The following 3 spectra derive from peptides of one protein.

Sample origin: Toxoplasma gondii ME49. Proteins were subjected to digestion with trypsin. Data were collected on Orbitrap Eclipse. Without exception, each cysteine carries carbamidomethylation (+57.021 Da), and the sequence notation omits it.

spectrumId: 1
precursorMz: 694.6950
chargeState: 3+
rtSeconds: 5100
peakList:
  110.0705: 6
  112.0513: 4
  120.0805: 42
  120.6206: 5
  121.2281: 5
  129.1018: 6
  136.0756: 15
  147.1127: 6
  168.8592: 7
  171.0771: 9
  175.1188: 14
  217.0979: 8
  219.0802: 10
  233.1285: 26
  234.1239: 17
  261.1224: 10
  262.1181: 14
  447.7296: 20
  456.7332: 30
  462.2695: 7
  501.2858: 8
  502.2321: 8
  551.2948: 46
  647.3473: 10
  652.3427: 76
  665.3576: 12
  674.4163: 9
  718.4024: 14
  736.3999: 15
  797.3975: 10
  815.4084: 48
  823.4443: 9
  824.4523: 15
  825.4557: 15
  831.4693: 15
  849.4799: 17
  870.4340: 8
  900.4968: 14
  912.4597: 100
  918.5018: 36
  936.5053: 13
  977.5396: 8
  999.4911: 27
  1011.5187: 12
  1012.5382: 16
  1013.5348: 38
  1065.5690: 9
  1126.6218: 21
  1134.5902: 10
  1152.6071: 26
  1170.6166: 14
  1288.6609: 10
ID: EALTLHALSFSPYTGGVYR 99%
Annotated peaks:
* 175.12 = y1
* 551.29 = y5
* 652.34 = y6
* 815.41 = y7
* 912.46 = y8
* 456.73 = y8^2
* 999.49 = y9
* 665.36 = b6
* 736.40 = b7
* 849.48 = b8
* 1170.62 = b11
* 797.40 = y7-H2O
* 447.73 = y8-H2O^2
* 647.35 = b6-H2O
* 831.47 = b8-H2O
* 918.50 = b9-H2O
* 1065.57 = b10-H2O
* 1152.61 = b11-H2O
* 233.13 = int. PY-CO
* 261.12 = int. PY
* 110.07 = imm(H)
* 120.08 = imm(F)
* 136.08 = imm(Y)

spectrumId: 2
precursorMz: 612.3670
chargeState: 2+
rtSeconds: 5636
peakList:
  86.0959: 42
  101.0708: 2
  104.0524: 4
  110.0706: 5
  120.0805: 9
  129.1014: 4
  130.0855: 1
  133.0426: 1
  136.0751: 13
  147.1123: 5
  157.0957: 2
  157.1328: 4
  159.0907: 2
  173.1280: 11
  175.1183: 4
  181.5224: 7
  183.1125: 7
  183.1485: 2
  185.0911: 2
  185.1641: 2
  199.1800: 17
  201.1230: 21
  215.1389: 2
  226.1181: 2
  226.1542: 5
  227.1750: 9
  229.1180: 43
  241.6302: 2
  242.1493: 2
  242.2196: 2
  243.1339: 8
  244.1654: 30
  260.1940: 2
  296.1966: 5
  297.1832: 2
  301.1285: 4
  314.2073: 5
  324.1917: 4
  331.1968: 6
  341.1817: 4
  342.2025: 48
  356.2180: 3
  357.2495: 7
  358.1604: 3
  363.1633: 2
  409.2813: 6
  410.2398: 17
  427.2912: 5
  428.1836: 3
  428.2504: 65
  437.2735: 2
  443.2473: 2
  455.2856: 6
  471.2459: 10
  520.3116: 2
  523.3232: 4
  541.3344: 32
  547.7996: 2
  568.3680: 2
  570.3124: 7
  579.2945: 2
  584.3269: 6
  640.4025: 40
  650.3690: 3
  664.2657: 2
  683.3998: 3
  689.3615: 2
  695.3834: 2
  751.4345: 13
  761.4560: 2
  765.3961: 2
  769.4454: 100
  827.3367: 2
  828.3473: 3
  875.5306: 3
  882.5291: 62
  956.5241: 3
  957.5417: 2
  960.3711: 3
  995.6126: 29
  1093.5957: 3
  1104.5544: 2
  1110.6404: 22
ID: LDLLEVLPSPK 99%
Annotated peaks:
* 147.11 = y1
* 244.17 = y2
* 331.20 = y3
* 428.25 = y4
* 541.33 = y5
* 640.40 = y6
* 769.45 = y7
* 882.53 = y8
* 995.61 = y9
* 1110.64 = y10
* 229.12 = b2
* 342.20 = b3
* 455.29 = b4
* 584.33 = b5
* 683.40 = b6
* 129.10 = y1-H2O
* 130.09 = y1-NH3
* 226.15 = y2-H2O
* 410.24 = y4-H2O
* 523.32 = y5-H2O
* 751.43 = y7-H2O
* 324.19 = b3-H2O
* 437.27 = b4-H2O
* 875.53 = b8-H2O
* 201.12 = a2
* 314.21 = a3
* 427.29 = a4
* 157.10 = int. PS-CO
* 185.09 = int. PS
* 199.18 = int. LL-CO
* 215.14 = int. LE-CO
* 227.18 = int. LL
* 243.13 = int. LE
* 356.22 = int. LLE
* 471.25 = int. DLLE
* 86.10 = imm(L/I)
Further peaks fit a co-eluting peptide: YHTDFYMLLQYPLK, 3+, precursor 611.31. Ions: b2 301.13, y3 357.25, y4 520.31, y6 761.46, b6 827.34

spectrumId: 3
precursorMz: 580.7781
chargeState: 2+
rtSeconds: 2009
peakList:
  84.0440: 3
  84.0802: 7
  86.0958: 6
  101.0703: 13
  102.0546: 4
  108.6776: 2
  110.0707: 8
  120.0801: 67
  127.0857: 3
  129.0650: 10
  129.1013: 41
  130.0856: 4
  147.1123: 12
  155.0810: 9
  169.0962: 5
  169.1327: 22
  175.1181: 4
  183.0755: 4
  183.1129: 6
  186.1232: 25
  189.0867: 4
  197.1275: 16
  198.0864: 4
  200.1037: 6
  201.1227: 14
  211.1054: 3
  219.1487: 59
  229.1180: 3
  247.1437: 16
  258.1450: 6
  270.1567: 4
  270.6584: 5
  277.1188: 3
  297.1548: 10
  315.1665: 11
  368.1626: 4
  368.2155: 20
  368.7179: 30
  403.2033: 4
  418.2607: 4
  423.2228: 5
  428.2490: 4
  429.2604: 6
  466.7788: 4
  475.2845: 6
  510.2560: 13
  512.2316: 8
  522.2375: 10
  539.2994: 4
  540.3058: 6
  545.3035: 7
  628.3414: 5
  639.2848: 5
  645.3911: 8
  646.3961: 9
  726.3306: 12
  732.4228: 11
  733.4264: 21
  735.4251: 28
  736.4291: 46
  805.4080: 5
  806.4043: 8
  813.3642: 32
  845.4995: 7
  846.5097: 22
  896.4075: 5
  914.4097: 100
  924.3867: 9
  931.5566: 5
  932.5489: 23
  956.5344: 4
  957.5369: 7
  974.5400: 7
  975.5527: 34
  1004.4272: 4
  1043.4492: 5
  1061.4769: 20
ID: VFTSSESFEK 99%
Annotated peaks:
* 147.11 = y1
* 423.22 = y3
* 510.26 = y4
* 726.33 = y6
* 813.36 = y7
* 914.41 = y8
* 1061.48 = y9
* 247.14 = b2
* 129.10 = y1-H2O
* 130.09 = y1-NH3
* 258.15 = y2-H2O
* 522.24 = y9-H2O^2
* 219.15 = a2
* 84.04 = imm(E-H2O)
* 84.08 = imm(K-NH3)
* 102.05 = imm(E)
* 120.08 = imm(F)

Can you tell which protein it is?
GPI transamidase subunit PIG-U protein (TGME49_275568, S8GAP4).

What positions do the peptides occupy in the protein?
EALTLHALSFSPYTGGVYR (111-129), LDLLEVLPSPK (321-331), VFTSSESFEK (534-543).

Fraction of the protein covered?
The covered part amounts to 40 of 548 residues (7%).